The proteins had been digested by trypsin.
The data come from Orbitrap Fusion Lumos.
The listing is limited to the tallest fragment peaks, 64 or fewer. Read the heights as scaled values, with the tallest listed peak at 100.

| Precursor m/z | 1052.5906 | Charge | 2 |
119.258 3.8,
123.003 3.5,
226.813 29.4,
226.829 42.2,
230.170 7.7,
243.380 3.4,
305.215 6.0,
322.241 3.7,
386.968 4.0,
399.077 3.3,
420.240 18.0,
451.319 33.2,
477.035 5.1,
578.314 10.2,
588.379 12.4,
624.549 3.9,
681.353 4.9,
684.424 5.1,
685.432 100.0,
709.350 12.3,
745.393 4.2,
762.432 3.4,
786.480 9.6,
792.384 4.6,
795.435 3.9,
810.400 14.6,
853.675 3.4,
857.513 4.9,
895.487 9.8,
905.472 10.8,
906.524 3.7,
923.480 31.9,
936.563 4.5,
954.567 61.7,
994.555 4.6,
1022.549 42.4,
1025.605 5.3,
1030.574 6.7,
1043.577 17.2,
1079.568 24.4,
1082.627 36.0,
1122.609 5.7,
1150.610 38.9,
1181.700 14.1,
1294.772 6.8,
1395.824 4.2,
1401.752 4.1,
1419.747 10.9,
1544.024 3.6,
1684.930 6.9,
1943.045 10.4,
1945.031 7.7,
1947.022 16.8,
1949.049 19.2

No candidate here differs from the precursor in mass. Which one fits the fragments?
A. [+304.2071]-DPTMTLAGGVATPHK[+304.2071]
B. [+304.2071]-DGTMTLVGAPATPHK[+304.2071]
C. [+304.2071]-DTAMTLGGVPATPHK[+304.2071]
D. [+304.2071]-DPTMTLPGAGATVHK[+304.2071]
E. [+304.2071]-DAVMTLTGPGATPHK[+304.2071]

It is B, [+304.2071]-DGTMTLVGAPATPHK[+304.2071].

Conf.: near certain
Annotation: 685.43 -> y3 | 954.57 -> y6 | 1022.55 -> b7 | 1150.61 -> b9 | 1082.63 -> y8 | 451.32 -> y1 | 923.48 -> b6 | 1079.57 -> b8 | 420.24 -> b1 | 1043.58 -> p-H2O^2 | 810.40 -> b5 | 1181.70 -> y9 | 588.38 -> y2 | 709.35 -> b4 | 1419.75 -> b12 | 905.47 -> b6-H2O | 578.31 -> b3 | 895.49 -> a6 | 786.48 -> y4 | 1684.93 -> y14 | 1294.77 -> y10 | 305.22 -> whole tag | 1122.61 -> a9 | 1025.61 -> y7 | 681.35 -> a4 | 857.51 -> y5 | 792.38 -> b5-H2O | 994.56 -> a7 | 936.56 -> y6-H2O | 1395.82 -> y11